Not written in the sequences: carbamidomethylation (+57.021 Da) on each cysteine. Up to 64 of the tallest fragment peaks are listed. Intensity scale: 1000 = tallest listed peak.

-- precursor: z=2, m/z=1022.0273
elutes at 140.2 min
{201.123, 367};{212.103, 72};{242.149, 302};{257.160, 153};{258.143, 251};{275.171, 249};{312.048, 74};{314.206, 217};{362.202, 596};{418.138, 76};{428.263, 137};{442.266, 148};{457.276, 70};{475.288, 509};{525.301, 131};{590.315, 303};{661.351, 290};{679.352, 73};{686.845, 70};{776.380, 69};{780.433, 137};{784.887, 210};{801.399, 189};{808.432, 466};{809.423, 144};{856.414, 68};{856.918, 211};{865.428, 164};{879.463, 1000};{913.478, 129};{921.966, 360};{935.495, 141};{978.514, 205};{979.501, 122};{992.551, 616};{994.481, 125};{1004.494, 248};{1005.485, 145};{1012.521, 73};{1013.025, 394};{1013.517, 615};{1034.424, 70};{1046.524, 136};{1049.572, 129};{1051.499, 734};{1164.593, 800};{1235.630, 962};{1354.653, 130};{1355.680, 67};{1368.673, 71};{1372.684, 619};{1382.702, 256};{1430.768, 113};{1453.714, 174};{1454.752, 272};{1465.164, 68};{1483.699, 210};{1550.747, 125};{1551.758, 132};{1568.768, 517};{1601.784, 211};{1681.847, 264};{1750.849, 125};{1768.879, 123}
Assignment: SLLQTQHALGDAFADLSQK (99%)
Mass error: -1.6 ppm | Explained intensity: 82% | Protein: Arfaptin-2 (ARFIP2, P53365) | Observed mass: 2042.040 Da | Residues whose order the peaks leave open: T5-Q6, Q18-K19
Fragment matches: b2+ at 201.12, LQ internal at 242.15, y2-H2O+ at 257.16, y2-NH3+ at 258.14, y2+ at 275.17, b3+ at 314.21, y3+ at 362.20, b4+ at 442.27, y4-H2O+ at 457.28, y4+ at 475.29, b5-H2O+ at 525.30, y5+ at 590.32, y6+ at 661.35, y13++ at 686.85, b15-NH3++ at 776.38, a7+ at 780.43, b15++ at 784.89, y15++ at 801.40, b7+ at 808.43, y16-H2O++ at 856.41, y16-NH3++ at 856.92, y16++ at 865.43, b8+ at 879.46, y17++ at 921.97, y18++ at 978.51, b9+ at 992.55, y9+ at 994.48, precursor-H2O++ at 1013.03, precursor-NH3++ at 1013.52, b10+ at 1049.57, y10+ at 1051.50, b11+ at 1164.59, b12+ at 1235.63, y13+ at 1372.68, b13+ at 1382.70, b15-H2O+ at 1550.75, b15-H2O+ isotope at 1551.76, b15+ at 1568.77, y15+ at 1601.78, b16+ at 1681.85, b17+ at 1768.88

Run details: Sampled organism(s): Homo sapiens. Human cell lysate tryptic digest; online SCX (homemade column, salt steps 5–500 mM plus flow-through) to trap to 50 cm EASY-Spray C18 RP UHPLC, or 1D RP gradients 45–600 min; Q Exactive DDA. Conditions of this sample: material: cell lysate tryptic digest; method: 1D RP UHPLC-MS/MS, 240 min gradient. The experiment used HCD for fragmentation.